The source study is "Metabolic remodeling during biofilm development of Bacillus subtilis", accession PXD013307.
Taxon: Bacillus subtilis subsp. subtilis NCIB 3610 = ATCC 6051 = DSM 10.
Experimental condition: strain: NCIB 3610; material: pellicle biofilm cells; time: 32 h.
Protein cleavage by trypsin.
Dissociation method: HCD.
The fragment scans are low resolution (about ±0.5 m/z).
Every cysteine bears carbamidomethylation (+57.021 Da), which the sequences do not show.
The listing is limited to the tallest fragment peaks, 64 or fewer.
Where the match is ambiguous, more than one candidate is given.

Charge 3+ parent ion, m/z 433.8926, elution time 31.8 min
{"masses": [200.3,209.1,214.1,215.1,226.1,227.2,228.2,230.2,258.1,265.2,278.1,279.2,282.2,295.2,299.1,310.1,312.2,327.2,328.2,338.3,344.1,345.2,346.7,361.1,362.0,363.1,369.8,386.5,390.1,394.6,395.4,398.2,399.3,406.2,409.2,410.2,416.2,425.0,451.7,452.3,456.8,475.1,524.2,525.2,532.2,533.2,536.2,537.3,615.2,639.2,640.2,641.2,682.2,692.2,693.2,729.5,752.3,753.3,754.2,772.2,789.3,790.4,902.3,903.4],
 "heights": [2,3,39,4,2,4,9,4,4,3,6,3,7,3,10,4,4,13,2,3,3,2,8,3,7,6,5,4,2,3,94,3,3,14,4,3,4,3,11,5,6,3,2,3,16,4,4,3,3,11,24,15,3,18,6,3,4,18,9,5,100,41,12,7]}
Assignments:
312.2  y2
475.1  y3
532.2  y4
692.2  y5
346.7  y5++
789.3  y6
395.4  y6++
902.3  y7
451.7  y7++
299.1  b3
398.2  b4
533.2  y4 M+1
693.2  y5 M+1
790.4  y6 M+1
903.4  y7 M+1
Matches: {"ALNVIPCGYHR": "very high, 99%"}
Mods: only the fixed ones | Monoisotopic mass: 1298.6554 Da | Precursor mass error: +0.5 ppm | From protein: Probable 6-phospho-beta-glucosidase (licH, P46320) | Position in protein: 248-258 | Neutral mass: 1298.656 Da | Order not shown by the fragments: A1-N3, H10-R11